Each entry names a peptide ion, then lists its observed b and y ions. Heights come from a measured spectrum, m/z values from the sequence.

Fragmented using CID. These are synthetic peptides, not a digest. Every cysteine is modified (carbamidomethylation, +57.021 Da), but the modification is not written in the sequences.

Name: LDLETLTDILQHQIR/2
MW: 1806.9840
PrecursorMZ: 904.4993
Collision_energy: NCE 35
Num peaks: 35
288.2030 2 y2
342.2024 4 b3
416.2616 13 y3
454.2773 2 y7++
471.2449 7 b4
511.7907 4 y8++
553.3205 74 y4
562.3146 2 y9++
572.2926 9 b5
618.8566 3 y10++
669.3804 25 y11++
681.3791 62 y5
685.3767 11 b6
696.8721 5 b12++
733.9017 13 y12++
760.9014 3 b13++
786.4244 10 b7
790.4437 100 y13++
794.4631 63 y6
817.4434 8 b14++
847.9572 20 y14++
907.5472 3 y7
1014.5353 17 b9
1022.5742 49 y8
1123.6218 67 y9
1127.6194 10 b10
1236.7059 24 y10
1255.6780 5 b11
1337.7535 15 y11
1392.7369 13 b12
1466.7961 1 y12
1520.7955 10 b13
1579.8802 1 y13
1633.8795 14 b14
1694.9072 1 y14

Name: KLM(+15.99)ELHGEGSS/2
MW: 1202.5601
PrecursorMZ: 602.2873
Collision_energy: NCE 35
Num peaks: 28
193.0819 1 y2
242.1863 4 b2
250.1034 3 y3
287.1168 1 y6++
316.1778 1 b5++
379.1460 3 y4
384.7073 12 b6++
389.2217 4 b3
408.1801 1 y8++
413.2180 10 b7++
436.1674 23 y5
477.7393 82 b8++
481.6978 1 y9++
506.2500 56 b9++
518.2643 34 b4
538.2399 4 y10++
549.7661 100 b10++
573.2263 36 y6
631.3484 20 b5
686.3104 18 y7
768.4073 71 b6
815.3530 10 y8
825.4287 10 b7
954.4713 9 b8
962.3884 14 y9
1011.4928 10 b9
1075.4724 21 y10
1098.5248 1 b10

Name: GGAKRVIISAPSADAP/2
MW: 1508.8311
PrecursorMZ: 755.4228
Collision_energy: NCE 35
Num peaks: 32
302.1347 1 y3
314.1823 1 b4
373.1718 1 y4
398.2636 1 b8++
460.2038 1 y5
470.2834 2 b5
477.2982 1 b10++
557.2566 12 y6
569.3406 3 b12++
569.3518 3 b6
604.8591 5 b13++
628.2937 3 y7
662.3726 67 b14++
662.8828 67 y13++
682.4359 11 b7
697.8912 100 b15++
715.3257 5 y8
726.9121 4 y15++
795.5200 18 b8
828.4098 2 y9
882.5519 3 b9
941.4938 1 y10
953.5891 29 b10
1040.5623 1 y11
1050.6418 1 b11
1137.6738 1 b12
1196.6633 1 y12
1208.7109 1 b13
1323.7379 2 b14
1324.7583 1 y13
1394.7750 1 b15
1395.7954 1 y14

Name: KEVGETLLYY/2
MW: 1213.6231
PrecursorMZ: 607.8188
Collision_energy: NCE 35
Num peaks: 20
182.0812 14 y1
258.1448 1 b2
345.1445 61 y2
357.2133 4 b3
379.2082 1 b7++
414.2347 1 b4
435.7502 4 b8++
458.2286 10 y3
517.2819 50 b9++
543.2773 19 b5
571.3126 4 y4
644.3250 5 b6
672.3603 13 y5
757.4091 20 b7
801.4029 1 y6
858.4244 4 y7
870.4931 100 b8
957.4928 4 y8
1033.5564 88 b9
1086.5354 1 y9

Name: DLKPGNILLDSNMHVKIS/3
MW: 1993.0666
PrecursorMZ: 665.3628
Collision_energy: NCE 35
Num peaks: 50
219.1339 2 y2
229.1183 1 b2
256.1474 1 b5++
292.1818 1 y5++
313.1689 1 b6++
347.2289 8 y3
357.2133 3 b3
357.7020 3 y6++
369.7109 2 b7++
414.7234 1 y7++
426.2529 4 b8++
446.2973 4 y4
454.2660 1 b4
458.2395 5 y8++
482.7949 2 b9++
511.2875 1 b5
515.7529 2 y9++
540.3084 2 b10++
572.2950 4 y10++
583.3562 10 y5
625.3304 8 b6
640.8459 2 b12++
685.3790 1 y12++
706.3661 2 b13++
714.3967 2 y6
738.4145 14 b7
742.4005 1 y13++
770.9113 3 y14++
774.8956 10 b14++
819.4376 100 y15++
824.4298 35 b15++
828.4396 3 y7
851.4985 9 b8
883.4851 9 y16++
888.4773 33 b16++
915.4717 4 y8
945.0193 1 b17++
964.5826 2 b9
1030.4987 7 y9
1079.6095 4 b10
1143.5826 6 y10
1166.6416 1 b11
1256.6667 1 y11
1280.6844 1 b12
1369.7509 1 y12
1411.7250 1 b13
1483.7937 1 y13
1540.8152 1 y14
1548.7839 1 b14
1647.8523 1 b15

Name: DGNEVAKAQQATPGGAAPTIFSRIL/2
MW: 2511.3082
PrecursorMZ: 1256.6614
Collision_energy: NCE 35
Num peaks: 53
401.2871 1 y3
416.1412 1 b4
488.3191 2 y4
515.2096 1 b5
586.2467 2 b6
607.2940 1 b12++
635.3875 8 y5
650.3746 1 y13++
684.3311 1 b14++
714.3417 2 b7
736.4170 1 y15++
748.3604 2 b16++
748.4716 2 y6
785.3788 8 b8
800.4463 1 y16++
832.4053 1 b18++
849.5193 1 y7
864.4756 1 y17++
913.4374 5 b9
939.4713 1 b20++
946.5720 31 y8
964.0416 11 y19++
999.5602 7 y20++
1017.6091 14 y9
1041.4960 4 b10
1049.0944 6 y21++
1056.5215 1 b22++
1088.6462 4 y10
1112.5331 5 b11
1113.6157 4 y22++
1134.5720 7 b23++
1145.6677 4 y11
1170.6372 3 y23++
1191.1140 13 b24++
1199.1478 76 y24++
1202.6892 5 y12
1213.5808 13 b12
1299.7419 100 y13
1310.6335 1 b13
1367.6550 1 b14
1400.7897 26 y14
1424.6764 1 b15
1471.8268 19 y15
1495.7135 3 b16
1566.7507 7 b17
1599.8854 14 y16
1663.8035 1 b18
1727.9438 16 y17
1764.8511 1 b19
1798.9810 28 y18
1877.9352 3 b20
1927.0759 4 y19
1998.1130 4 y20

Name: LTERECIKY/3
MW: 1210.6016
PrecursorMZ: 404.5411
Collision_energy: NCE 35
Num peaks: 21
182.0812 20 y1
212.1337 1 y3++
215.1390 5 b2
250.6450 1 b4++
292.1490 2 y4++
310.1761 2 y2
315.1663 1 b5++
344.1816 1 b3
395.1816 21 b6++
423.2602 1 y3
434.7209 3 y6++
451.7237 1 b7++
499.2422 54 y7++
500.2827 5 b4
515.7711 100 b8++
549.7661 56 y8++
583.2908 1 y4
629.3253 1 b5
712.3334 1 y5
789.3560 1 b6
902.4400 1 b7

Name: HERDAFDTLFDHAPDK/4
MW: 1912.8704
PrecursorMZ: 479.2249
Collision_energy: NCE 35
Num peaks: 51
147.1128 6 y1
180.0838 1 b4+++
180.0999 1 y3++
189.7677 1 y5+++
212.1086 1 b3++
228.1100 1 y6+++
262.1397 2 y2
267.1088 2 b2
269.6221 9 b4++
277.1328 1 y7+++
284.1479 21 y5++
291.1280 1 b7+++
305.1406 2 b5++
341.6614 6 y6++
348.5101 1 y9+++
359.1925 15 y3
378.6748 8 b6++
386.8524 1 y10+++
415.1956 9 y7++
423.2099 1 b3
430.2296 18 y4
436.1883 35 b7++
449.8703 1 b11+++
471.7376 5 y8++
486.7121 38 b8++
495.5566 41 b12+++
519.2357 32 b13+++
522.2615 10 y9++
538.2368 1 b4
543.2542 33 b9++
549.9302 5 y14+++
567.2885 7 y5
579.7749 8 y10++
589.9289 100 b15+++
609.2739 3 b5
616.7884 7 b10++
653.3091 1 y11++
674.3018 52 b11++
682.3155 8 y6
688.8277 7 y12++
742.8313 8 b12++
746.3412 1 y13++
756.3423 2 b6
778.3499 10 b13++
829.3839 6 y7
871.3693 3 b7
942.4680 1 y8
972.4170 1 b8
1085.5011 1 b9
1158.5426 1 y10
1232.5695 1 b10

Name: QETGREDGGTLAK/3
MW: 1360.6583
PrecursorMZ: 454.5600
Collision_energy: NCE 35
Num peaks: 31
147.1128 6 y1
166.1206 1 y3++
218.1499 4 y2
245.1552 2 y5++
258.1085 9 b2
331.1794 20 y7++
331.2340 20 y3
351.1643 9 b6++
359.1561 2 b3
395.7007 5 y8++
408.6778 39 b7++
432.2816 6 y4
437.1885 87 b8++
465.6992 1 b9++
473.7513 36 y9++
489.3031 11 y5
502.2620 100 y10++
516.2231 3 b10++
546.3246 95 y6
552.7858 73 y11++
572.2787 8 b5
572.7651 8 b11++
608.2836 10 b12++
617.3071 12 y12++
661.3515 18 y7
701.3213 1 b6
790.3941 3 y8
816.3483 1 b7
873.3697 1 b8
930.3912 1 b9
946.4952 1 y9

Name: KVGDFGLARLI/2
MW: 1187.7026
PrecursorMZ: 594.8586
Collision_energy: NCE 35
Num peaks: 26
228.1707 5 b2
245.1860 3 y2
274.1474 1 b5++
285.1921 2 b3
293.2078 1 y5++
359.2001 2 b7++
395.2527 2 y7++
400.2191 35 b4
401.2871 12 y3
472.3242 30 y4
472.7693 30 b9++
481.2769 3 y9++
529.3113 21 b10++
530.8111 7 y10++
547.2875 9 b5
585.4083 27 y5
604.3090 2 b6
642.4297 39 y6
717.3930 11 b7
788.4301 6 b8
789.4981 100 y7
904.5251 9 y8
944.5312 3 b9
961.5466 96 y9
1057.6152 1 b10
1060.6150 56 y10

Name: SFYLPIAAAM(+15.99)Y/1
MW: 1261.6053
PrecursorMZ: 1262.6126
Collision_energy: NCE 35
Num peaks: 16
398.1711 3 b3
400.1537 2 y3
471.1908 2 y4
511.2551 3 b4
542.2279 13 y5
608.3079 4 b5
655.3120 1 y6
721.3920 9 b6
752.3647 100 y7
792.4291 16 b7
863.4662 22 b8
865.4488 25 y8
934.5033 32 b9
1028.5121 9 y9
1081.5387 55 b10
1175.5806 1 y10

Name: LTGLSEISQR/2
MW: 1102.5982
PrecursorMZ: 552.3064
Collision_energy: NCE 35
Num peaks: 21
175.1190 4 y1
215.1390 16 b2
272.1605 13 b3
303.1775 6 y2
360.1878 3 y6++
385.2445 14 b4
390.2096 47 y3
416.7298 3 y7++
445.2405 33 y8++
472.2766 13 b5
495.7644 27 y9++
503.2936 62 y4
601.3192 12 b6
632.3362 53 y5
714.4033 16 b7
719.3682 100 y6
801.4352 5 b8
832.4523 11 y7
889.4738 77 y8
929.4938 4 b9
990.5214 6 y9

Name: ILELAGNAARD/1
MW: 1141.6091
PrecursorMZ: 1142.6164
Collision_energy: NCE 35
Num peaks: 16
356.2180 4 b3
361.1830 2 y3
432.2201 5 y4
469.3021 2 b4
540.3392 5 b5
546.2631 5 y5
597.3607 2 b6
603.2845 5 y6
674.3217 6 y7
711.4036 1 b7
782.4407 6 b8
787.4057 100 y8
853.4778 5 b9
916.4483 10 y9
1009.5789 90 b10
1029.5323 7 y10